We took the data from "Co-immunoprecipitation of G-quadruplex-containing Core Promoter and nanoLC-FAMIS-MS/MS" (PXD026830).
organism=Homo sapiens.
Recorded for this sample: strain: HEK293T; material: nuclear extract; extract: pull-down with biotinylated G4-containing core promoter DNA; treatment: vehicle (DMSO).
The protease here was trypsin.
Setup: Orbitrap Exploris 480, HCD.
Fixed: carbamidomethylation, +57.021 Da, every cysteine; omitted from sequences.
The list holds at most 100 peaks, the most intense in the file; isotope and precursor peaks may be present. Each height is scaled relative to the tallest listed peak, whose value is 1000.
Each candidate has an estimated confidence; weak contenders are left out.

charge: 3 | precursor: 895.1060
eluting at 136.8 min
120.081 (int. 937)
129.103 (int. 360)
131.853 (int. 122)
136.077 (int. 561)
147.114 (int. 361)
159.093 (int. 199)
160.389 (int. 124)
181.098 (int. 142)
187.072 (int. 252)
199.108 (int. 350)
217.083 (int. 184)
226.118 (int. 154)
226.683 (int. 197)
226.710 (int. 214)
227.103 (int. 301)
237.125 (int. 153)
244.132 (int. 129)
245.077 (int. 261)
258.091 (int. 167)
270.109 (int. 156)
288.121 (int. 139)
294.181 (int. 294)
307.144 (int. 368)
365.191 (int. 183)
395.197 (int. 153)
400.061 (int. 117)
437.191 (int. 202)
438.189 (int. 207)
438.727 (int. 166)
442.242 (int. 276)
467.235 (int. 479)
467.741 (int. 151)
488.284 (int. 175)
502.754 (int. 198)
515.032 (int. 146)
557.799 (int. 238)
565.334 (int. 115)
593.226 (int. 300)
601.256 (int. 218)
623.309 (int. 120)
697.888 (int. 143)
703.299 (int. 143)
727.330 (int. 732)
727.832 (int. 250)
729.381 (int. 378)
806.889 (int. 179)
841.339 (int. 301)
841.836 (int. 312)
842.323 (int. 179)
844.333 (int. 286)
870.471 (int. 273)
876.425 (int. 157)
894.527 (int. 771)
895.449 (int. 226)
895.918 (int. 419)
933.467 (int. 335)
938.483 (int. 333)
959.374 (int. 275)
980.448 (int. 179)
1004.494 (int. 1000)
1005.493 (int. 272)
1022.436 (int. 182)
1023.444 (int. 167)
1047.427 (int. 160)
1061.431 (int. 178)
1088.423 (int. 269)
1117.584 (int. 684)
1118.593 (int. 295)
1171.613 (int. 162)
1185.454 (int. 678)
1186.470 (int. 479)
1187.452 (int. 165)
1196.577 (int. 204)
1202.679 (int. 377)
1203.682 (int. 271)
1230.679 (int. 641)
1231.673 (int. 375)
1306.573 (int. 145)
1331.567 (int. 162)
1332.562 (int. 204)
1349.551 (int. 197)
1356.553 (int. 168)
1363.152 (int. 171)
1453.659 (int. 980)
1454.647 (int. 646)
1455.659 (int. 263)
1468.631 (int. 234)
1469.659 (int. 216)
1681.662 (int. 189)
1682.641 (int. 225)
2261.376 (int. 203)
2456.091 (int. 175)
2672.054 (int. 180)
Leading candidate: RVADGMVFGALLPCEECSGQLVFK
Posterior probability: 0.90
Chemical formula: C117H187N31O35S3 | Mass error: -0.2 ppm | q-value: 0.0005 | Species: Homo sapiens | Observed mass: 2682.296 Da | Termini: one end was not made by the enzyme | Order taken from the database: R1-D4, G5-V7, P13-C14, C17-V22
Matched peaks: 1004.494 is b(10)+, 1453.659 is y(12)+, 120.081 is immonium F, 727.330 is y(12)++, 1117.584 is b(11)+, 1230.679 is b(12)+, 467.235 is b(9)++, 729.381 is b(7)+, 1202.679 is a(12)+, 1231.673 is b(12)+ 13C, 307.144 is b(6)-NH3++, 147.114 is y(1)+, 129.103 is y(1)-H2O+, 933.467 is b(9)+, 938.483 is y(8)+, 1118.593 is b(11)+ 13C, 294.181 is y(2)+, 442.242 is b(4)+, 1005.493 is b(10)+ 13C, 1203.682 is a(12)+ 13C, 187.072 is int AD, 727.832 is y(12)++ 13C, 1196.577 is y(10)+, 502.754 is b(10)++, 365.191 is b(7)++, 258.091 is int PC, 438.727 is b(8)++, 467.741 is b(9)++ 13C